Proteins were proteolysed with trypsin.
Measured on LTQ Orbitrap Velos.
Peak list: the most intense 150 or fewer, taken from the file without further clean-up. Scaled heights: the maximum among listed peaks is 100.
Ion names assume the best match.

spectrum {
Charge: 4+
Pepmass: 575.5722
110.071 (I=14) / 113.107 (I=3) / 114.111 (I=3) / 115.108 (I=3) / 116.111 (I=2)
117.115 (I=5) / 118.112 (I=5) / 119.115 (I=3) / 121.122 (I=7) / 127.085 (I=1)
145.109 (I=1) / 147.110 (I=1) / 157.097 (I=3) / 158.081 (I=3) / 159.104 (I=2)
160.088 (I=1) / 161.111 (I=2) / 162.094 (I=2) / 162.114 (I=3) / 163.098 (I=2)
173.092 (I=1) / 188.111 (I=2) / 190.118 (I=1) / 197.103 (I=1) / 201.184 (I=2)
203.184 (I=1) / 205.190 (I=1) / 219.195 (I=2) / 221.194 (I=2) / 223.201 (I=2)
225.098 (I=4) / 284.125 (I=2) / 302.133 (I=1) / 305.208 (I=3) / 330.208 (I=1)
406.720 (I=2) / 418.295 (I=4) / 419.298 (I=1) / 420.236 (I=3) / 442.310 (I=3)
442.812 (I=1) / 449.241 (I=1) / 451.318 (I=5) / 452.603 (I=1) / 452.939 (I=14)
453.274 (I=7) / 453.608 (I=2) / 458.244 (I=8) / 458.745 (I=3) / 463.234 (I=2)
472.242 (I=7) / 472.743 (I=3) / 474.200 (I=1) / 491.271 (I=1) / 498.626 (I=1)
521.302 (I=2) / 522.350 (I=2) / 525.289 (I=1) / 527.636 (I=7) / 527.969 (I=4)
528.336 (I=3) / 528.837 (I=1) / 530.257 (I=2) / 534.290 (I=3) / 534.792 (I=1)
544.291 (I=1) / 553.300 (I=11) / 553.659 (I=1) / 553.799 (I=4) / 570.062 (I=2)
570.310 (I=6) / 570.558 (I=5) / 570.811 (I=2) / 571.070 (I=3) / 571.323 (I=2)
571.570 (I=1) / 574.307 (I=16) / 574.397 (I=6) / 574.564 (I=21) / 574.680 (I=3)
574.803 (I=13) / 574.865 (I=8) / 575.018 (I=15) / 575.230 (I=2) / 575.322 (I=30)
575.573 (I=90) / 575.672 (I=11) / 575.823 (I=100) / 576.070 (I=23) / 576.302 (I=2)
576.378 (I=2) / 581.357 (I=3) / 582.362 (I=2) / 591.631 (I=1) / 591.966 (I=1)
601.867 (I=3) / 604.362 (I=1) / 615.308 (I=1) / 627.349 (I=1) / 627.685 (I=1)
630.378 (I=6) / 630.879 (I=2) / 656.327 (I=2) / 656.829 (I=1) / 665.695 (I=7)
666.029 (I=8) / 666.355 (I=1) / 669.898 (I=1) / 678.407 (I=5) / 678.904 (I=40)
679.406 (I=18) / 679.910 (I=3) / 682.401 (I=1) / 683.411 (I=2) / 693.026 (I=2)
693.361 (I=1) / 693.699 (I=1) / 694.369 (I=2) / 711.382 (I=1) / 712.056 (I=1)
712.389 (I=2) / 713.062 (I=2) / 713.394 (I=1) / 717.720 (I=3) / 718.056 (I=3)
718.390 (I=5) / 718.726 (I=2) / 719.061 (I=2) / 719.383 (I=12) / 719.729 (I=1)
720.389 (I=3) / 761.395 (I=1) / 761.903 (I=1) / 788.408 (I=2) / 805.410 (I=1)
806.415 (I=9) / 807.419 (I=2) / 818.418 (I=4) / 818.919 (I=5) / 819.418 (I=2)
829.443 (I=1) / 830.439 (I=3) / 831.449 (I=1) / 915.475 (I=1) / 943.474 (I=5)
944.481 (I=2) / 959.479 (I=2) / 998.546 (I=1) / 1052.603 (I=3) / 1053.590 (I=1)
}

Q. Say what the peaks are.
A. Imm-H = 110.071, tag reporter = 113.107, tag reporter = 114.111, tag reporter = 115.108, tag reporter = 116.111, tag reporter = 117.115, tag reporter = 118.112, tag reporter = 119.115, tag reporter = 121.122, SH-CO internal = 197.103, SH internal = 225.098, whole tag = 305.208, b1 = 420.236, y2(2+) = 442.310, y2(2+) iso1 = 442.812, y1 = 451.318, y7(3+) = 452.939, y7(3+) iso1 = 453.274, y7(3+) iso2 = 453.608, b6-H2O(2+) = 463.234, b6(2+) = 472.242, b6(2+) iso1 = 472.743, b2 = 491.271, y8(3+) = 498.626, y9(3+) = 527.636, y9(3+) iso1 = 527.969, y4(2+) = 528.336, y4(2+) iso1 = 528.837, parent-H2O(4+) = 571.070, parent-NH3(4+) = 571.323, parent-NH3(4+) iso1 = 571.570, parent(4+) = 575.573, parent(4+) iso1 = 575.823, parent(4+) iso2 = 576.070, y5(2+) = 601.867, b3 = 604.362, y12(3+) = 627.349, y12(3+) iso1 = 627.685, y6(2+) = 630.378, y6(2+) iso1 = 630.879, y7-H2O(2+) = 669.898, y7(2+) = 678.904, y7(2+) iso1 = 679.406, y7(2+) iso2 = 679.910, b4 = 719.383, b4 iso1 = 720.389, b5-H2O = 788.408, b5 = 806.415, b5 iso1 = 807.419, a6 = 915.475, b6 = 943.474, b6 iso1 = 944.481

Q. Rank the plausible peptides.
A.
  (itraq8)-DALDSHPGFGDK(itraq8)K(itraq8) (confidence 0.99)